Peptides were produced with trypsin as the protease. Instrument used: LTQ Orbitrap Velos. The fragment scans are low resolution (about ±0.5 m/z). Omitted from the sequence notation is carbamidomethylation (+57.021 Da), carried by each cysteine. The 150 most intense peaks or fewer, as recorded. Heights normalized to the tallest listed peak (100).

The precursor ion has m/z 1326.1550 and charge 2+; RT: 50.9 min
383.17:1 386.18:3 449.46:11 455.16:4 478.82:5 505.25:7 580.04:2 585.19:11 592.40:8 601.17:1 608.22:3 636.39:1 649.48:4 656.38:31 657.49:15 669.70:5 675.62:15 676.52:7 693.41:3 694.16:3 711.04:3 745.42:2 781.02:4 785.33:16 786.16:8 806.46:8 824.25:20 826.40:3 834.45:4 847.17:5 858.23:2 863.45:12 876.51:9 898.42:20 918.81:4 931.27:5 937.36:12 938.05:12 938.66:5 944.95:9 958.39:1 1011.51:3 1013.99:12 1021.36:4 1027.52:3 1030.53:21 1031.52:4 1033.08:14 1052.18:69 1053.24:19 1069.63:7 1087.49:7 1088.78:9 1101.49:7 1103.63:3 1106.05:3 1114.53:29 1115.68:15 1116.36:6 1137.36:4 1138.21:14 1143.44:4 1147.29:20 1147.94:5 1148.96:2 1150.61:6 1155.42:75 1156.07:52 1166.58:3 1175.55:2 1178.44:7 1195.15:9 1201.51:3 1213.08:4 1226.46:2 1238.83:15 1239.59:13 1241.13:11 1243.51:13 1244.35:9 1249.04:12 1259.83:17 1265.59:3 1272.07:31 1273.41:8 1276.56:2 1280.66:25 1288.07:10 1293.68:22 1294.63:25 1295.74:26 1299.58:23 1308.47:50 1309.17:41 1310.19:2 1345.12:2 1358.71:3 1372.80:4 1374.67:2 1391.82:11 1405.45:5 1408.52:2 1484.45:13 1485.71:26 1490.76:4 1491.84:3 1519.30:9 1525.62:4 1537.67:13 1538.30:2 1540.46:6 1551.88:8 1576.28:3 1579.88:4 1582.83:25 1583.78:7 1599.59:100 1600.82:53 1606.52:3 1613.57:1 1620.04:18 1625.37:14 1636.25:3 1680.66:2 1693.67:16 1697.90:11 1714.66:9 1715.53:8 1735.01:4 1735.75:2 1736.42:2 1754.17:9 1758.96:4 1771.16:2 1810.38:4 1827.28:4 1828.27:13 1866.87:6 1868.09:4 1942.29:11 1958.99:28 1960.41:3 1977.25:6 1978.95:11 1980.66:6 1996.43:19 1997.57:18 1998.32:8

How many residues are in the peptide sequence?
Its length is 22 residues.

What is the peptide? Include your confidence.
- ILDHLTMIDNKNESELEAHLCR (confident)

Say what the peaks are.
1599.59 y(13), 1155.42 y(19) 2+, 1052.18 b(9), 656.38 y(5), 1114.53 y(9), 1958.99 y(16), 1485.71 y(12), 1295.74 b(11) iso1, 1294.63 b(11), 1030.53 y(17) 2+, 898.42 y(7), 824.25 b(7), 1053.24 b(9) iso1, 785.33 y(6), 1115.68 y(9) iso1, 657.49 y(5) iso1, 1537.67 b(13), 1243.51 y(10), 937.36 b(8), 1391.82 b(12)-NH3, 1978.95 b(17)-NH3, 585.19 y(4), 1244.35 y(10) iso1, 1714.66 y(14), 592.40 b(5), 1715.53 y(14) iso1, 786.16 y(6) iso1, 806.46 b(7)-H2O, 1866.87 b(16), 1213.08 y(20) 2+, 1027.52 y(8), 1166.58 b(10), 693.41 b(6), 1735.75 b(15)-H2O, 1276.56 b(11)-H2O

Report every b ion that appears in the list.
b5, b6, b7, b8, b9, b10, b11, b13 and b16.

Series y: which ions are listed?
y4, y5, y6, y7, y8, y9, y10, y12, y13, y14, y16, y17, y19 and y20.